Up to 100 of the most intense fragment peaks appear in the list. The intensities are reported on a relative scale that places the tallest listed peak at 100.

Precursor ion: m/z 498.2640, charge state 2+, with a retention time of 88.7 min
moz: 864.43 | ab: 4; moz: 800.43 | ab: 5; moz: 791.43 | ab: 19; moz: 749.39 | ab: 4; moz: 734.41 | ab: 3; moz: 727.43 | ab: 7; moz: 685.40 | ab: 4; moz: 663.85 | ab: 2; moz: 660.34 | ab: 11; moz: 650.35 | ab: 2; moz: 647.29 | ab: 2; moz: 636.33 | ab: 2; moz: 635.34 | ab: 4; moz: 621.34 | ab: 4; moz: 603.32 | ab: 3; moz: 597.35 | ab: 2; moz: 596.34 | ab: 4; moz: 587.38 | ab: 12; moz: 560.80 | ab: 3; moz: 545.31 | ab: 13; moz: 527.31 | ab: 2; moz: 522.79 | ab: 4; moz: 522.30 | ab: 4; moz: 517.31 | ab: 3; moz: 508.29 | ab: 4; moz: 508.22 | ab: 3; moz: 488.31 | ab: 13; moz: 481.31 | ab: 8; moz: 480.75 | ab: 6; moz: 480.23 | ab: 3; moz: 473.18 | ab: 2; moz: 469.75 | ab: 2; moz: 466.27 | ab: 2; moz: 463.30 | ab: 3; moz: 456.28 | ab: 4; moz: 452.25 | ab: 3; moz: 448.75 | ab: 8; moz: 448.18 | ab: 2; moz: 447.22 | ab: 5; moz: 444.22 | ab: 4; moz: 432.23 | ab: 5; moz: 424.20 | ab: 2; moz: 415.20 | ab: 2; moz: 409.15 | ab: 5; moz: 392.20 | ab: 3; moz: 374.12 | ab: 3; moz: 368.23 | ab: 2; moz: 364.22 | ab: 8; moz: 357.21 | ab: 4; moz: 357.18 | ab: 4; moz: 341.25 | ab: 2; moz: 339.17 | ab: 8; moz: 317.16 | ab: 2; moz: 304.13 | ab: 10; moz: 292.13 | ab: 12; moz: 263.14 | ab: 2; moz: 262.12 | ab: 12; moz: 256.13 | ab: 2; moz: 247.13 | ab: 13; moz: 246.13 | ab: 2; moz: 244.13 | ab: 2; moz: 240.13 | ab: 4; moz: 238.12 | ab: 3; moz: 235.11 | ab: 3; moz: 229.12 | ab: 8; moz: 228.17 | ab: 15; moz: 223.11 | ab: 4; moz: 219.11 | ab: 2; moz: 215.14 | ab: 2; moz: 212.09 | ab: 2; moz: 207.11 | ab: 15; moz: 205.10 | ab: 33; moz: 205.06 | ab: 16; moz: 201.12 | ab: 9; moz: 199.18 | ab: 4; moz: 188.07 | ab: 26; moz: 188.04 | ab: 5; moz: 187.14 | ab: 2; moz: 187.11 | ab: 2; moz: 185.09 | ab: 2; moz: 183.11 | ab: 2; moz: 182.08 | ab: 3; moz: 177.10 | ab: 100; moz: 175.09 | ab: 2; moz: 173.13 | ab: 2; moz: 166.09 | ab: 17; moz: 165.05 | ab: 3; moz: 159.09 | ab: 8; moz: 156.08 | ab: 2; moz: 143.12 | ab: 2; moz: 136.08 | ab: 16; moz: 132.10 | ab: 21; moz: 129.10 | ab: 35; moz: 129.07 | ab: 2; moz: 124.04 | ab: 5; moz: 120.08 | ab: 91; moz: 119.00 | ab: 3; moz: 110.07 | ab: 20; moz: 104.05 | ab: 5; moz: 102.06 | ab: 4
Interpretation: GFGM[+15.9949]VKIDL
ID confidence: very high
Other candidates: none found
Mods: oxidation on M4
Molecular formula: C45H74N10O13S
Calculated mass: 994.5158 Da
Intensity explained: 54%
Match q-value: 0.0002
From protein: Non-selective voltage-gated ion channel VDAC3 (VDAC3, Q9Y277)
Observed mass: 994.513 Da
Order not fixed by the main ion series: K6-I7
Interpreted peaks: 104.05 is imm. M | 120.08 is imm. F | 132.10 is y1 | 177.10 is a2 | 205.06 is int. GM[+15.9949] | 205.10 is b2 | 228.17 is int. VK | 229.12 is y2-H2O | 247.13 is y2 | 262.12 is b3 | 304.13 is int. GM[+15.9949]V | 341.25 is int. VKI | 357.21 is int. KID | 409.15 is b4 | 424.20 is b8-NH3²⁺ | 432.23 is int. GM[+15.9949]VK | 444.22 is b5-CH4SO | 456.28 is int. VKID | 466.27 is p-CH4SO²⁺ | 469.75 is y8²⁺ | 480.23 is a5 | 488.31 is y4 | 508.22 is b5 | 587.38 is y5 | 685.40 is b7-CH4SO | 727.43 is y7-CH4SO | 734.41 is y6 | 749.39 is b7 | 791.43 is y7 | 800.43 is b8-CH4SO | 864.43 is b8

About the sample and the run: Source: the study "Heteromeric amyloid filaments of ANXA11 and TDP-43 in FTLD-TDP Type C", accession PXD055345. The sample was obtained from Homo sapiens. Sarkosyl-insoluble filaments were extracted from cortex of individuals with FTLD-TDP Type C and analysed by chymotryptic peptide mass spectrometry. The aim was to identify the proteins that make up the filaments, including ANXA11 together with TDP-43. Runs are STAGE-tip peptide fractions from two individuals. Conditions of this sample: material: prefrontal cortex, sarkosyl-insoluble filament extract; clinical group: FTLD-TDP type C; extract: sarkosyl-insoluble, chymotrypsin digest; fraction: 4. Enzyme used for proteolysis: chymotrypsin. The fragmentation method was HCD, and the measurements were made on Q Exactive Plus.